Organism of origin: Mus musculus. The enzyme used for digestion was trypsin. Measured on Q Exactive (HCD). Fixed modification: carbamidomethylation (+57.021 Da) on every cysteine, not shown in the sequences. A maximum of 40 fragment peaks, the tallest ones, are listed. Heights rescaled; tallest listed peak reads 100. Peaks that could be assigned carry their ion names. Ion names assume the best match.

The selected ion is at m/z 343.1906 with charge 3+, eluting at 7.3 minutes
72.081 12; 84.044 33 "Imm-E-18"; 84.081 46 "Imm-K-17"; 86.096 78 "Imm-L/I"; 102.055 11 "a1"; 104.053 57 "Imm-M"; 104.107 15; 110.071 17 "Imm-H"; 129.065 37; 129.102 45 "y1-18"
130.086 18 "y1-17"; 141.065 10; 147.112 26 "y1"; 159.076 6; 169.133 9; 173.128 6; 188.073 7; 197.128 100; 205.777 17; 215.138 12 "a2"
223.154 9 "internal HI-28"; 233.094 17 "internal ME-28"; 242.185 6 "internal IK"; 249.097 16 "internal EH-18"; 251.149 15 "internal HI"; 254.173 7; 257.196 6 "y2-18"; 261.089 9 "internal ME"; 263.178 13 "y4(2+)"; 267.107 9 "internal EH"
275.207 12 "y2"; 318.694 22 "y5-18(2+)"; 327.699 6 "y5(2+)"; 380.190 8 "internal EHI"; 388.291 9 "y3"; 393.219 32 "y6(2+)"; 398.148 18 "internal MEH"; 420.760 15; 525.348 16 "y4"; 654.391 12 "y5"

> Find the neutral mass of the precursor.
1026.550 Da [(m/z − 1.00728) × 3].

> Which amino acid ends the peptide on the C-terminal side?
It is lysine (K).

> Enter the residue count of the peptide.
The peptide is 8 residues long.

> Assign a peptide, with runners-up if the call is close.
EIMEHIKK
Certainty: 0.99

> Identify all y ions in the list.
y1, y2, y3, y4, y5 and y6.